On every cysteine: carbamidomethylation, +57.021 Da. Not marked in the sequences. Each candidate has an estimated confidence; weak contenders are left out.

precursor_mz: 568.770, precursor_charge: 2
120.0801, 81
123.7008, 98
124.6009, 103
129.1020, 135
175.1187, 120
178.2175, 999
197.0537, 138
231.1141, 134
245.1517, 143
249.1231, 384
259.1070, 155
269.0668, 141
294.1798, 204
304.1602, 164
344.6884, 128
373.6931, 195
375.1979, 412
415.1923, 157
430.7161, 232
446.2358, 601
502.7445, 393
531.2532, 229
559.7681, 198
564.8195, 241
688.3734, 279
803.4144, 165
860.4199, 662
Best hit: EFGDK(gg)AAER
How sure: firm
Elemental formula: C47H73N15O18
Monoisotopic mass: 1135.5258 Da
Neutral mass: 1135.525 Da
Order taken from the database: E1-F2, G3-D4
Assigned peaks:
* 860.42 = y7
* 446.24 = y4
* 375.20 = y3
* 249.12 = a2
* 688.37 = y5
* 430.72 = y7^2
* 559.77 = p-H2O^2
* 304.16 = y2
* 415.19 = internal GDK(gg)
* 259.11 = b2-H2O
* 344.69 = y5^2
* 175.12 = y1
* 120.08 = imm(F)

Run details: The sample is from Homo sapiens. Proteins were cut into peptides with trypsin. Instrument = Orbitrap Fusion Lumos; fragmentation = HCD.